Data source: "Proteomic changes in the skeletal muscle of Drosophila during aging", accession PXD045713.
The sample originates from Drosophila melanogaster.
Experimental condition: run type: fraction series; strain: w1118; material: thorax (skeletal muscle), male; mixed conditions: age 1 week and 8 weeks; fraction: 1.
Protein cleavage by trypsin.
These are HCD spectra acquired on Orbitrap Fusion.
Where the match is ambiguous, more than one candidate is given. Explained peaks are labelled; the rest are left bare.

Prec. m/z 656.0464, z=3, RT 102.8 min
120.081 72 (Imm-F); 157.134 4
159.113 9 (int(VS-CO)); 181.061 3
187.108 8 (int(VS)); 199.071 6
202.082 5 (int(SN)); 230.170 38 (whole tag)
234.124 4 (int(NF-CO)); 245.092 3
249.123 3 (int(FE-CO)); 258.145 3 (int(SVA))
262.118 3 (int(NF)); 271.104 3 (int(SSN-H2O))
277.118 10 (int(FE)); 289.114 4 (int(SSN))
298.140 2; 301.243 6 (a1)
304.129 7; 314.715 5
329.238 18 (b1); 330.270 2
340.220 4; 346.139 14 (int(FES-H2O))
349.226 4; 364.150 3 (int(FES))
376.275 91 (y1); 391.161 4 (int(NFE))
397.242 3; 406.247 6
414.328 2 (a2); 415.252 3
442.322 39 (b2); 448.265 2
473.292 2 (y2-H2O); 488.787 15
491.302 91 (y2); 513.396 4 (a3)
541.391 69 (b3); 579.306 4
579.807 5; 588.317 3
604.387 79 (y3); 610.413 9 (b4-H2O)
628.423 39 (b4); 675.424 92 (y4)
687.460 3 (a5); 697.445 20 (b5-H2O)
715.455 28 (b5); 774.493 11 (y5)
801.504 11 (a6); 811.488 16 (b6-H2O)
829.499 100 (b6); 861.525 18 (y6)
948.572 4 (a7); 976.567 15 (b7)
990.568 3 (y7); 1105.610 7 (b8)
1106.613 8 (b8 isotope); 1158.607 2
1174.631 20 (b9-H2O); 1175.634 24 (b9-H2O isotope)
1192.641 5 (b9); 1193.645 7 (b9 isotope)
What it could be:
- [+229.1629]-VLVSSNFESVALDK[+229.1629] (99%)
PTMs: a TMT 6/10/11-plex tag on the N-terminus and a TMT 6/10/11-plex tag on K14; Theoretical neutral mass: 1965.1188 Da; Precursor error: -0.7 ppm; Intensity explained: 92%; Cleavages seen: 13 of 13; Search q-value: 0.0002; Source protein: Protein disulfide-isomerase (Pdi, P54399); Protein's organism: Drosophila melanogaster; Stretches of unproven order: none